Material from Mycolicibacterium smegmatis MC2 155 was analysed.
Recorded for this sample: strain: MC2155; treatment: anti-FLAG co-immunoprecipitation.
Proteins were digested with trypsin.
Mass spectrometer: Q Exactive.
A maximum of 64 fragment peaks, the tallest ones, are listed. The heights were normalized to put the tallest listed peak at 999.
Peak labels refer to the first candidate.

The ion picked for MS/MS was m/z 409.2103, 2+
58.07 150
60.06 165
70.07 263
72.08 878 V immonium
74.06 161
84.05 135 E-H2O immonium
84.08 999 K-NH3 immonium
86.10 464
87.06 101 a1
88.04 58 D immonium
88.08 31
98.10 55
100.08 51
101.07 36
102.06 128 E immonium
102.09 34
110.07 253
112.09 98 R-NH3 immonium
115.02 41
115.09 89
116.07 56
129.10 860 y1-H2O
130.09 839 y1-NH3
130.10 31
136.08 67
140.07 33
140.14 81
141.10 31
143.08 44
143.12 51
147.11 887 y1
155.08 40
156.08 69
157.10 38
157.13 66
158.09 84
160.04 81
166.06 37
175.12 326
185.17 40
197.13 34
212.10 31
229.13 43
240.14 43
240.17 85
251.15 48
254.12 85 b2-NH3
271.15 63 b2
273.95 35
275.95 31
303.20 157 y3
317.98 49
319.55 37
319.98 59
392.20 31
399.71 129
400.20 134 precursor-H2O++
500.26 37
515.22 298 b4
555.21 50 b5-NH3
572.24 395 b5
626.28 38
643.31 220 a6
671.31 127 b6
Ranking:
  NREDGVK, probability 90%
PTMs: none
Error: -3.6 ppm
Intensity explained: 64%
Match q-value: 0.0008
Residues whose order the peaks leave open: N1-R2, E3-D4